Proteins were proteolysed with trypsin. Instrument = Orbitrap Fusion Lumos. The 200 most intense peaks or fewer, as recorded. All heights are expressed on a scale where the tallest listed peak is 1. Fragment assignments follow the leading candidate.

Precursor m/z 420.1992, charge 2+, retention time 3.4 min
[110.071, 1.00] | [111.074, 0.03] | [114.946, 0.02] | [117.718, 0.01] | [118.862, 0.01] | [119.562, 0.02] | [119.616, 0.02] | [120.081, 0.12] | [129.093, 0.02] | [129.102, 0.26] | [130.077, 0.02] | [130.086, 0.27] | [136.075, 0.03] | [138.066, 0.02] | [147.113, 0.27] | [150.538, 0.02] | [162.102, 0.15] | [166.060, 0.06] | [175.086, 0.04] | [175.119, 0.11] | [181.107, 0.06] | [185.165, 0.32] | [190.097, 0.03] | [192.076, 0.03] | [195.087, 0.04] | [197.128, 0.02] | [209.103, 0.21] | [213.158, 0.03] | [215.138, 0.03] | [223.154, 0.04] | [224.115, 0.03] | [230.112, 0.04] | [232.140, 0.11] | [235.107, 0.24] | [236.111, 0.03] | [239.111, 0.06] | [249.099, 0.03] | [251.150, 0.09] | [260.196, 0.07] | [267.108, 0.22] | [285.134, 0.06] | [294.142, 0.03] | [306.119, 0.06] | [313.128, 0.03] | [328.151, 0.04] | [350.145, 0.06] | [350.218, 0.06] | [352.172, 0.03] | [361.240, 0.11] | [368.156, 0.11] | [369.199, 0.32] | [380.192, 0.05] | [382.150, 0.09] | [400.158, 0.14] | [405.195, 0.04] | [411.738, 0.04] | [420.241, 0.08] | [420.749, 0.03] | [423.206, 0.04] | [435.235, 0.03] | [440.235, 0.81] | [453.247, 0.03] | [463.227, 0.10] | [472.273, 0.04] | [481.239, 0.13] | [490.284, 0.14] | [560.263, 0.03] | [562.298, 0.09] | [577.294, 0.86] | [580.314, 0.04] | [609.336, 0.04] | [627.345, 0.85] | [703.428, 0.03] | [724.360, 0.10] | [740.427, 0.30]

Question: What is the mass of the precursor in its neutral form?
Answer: 838.384 Da; that is (m/z − 1.00728) times 2.

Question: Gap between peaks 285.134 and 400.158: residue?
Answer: For a gap of 115.024, the match is aspartate (D), with residue mass 115.027.

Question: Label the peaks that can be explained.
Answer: 110.071 H immonium, 440.235 y4, 369.199 y3, 400.158 b3, 120.081 F immonium, 175.119 y1, 232.140 y2, 382.150 b3-H2O, 285.134 b2, 423.206 y4-NH3, 352.172 y3-NH3, 111.074 H immonium M+1

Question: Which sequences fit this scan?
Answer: HFDAHGR
Certainty: fairly confident
Close rivals: none

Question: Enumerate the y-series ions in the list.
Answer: y1, y2, y3 and y4.

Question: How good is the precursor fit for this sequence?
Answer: That is an error of +0.5 ppm, since the calculated m/z is 420.1990.

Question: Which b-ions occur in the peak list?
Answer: b2 and b3.

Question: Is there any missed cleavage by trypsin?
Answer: No, none.